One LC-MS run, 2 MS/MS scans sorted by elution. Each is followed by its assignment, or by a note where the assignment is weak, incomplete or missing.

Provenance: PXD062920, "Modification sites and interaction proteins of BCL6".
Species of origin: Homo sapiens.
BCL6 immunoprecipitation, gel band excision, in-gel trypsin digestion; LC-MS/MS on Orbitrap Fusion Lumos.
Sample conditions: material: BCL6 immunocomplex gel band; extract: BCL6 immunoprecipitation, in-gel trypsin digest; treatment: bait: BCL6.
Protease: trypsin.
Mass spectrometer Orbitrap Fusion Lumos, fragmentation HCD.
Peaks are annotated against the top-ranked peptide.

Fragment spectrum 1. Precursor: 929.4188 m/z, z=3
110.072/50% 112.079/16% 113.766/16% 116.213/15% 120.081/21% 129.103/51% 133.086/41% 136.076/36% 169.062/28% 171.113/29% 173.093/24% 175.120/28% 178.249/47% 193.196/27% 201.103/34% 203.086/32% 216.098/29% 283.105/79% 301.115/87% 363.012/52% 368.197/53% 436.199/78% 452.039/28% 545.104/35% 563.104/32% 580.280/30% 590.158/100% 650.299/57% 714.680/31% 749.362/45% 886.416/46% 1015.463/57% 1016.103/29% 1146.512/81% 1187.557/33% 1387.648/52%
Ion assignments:
175.120: y(1)+ +R
436.199: y(3)+ +TC(cam)
650.299: y(5)+ +VD
749.362: y(6)+ +V
886.416: y(7)+ +H
1015.463: y(8)+ +E
1146.512: y(9)+ +M
1387.648: y(11)+ +LQ
301.115: b(3)+ +EGN
169.062: b(2)-H2O+
283.105: b(3)-H2O+
171.113: internal AV
173.093: internal AT
203.086: internal MA
110.072: immonium H
136.076: immonium Y
Candidate: EGNIM(ox)AVMATAMYLQMEHVVDTC(cam)R, uncertain; else EGNIMAVM(ox)ATAMYLQMEHVVDTC(cam)R, outside chance; else EGNIMAVMATAM(ox)YLQMEHVVDTC(cam)R, outside chance

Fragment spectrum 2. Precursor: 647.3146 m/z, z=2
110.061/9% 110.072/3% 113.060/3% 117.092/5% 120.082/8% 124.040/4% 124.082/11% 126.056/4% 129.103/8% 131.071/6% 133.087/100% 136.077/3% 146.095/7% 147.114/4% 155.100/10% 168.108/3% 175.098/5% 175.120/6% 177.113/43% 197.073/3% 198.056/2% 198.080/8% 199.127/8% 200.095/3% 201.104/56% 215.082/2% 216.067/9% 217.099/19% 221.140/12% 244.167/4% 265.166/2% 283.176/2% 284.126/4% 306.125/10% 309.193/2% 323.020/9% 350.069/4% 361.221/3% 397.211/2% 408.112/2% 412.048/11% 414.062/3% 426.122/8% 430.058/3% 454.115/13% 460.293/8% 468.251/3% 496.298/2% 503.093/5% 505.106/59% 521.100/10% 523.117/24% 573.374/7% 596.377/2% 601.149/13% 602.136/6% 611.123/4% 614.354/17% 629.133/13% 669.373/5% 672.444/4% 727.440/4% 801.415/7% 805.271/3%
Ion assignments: no ion series assigned
Candidate: unassigned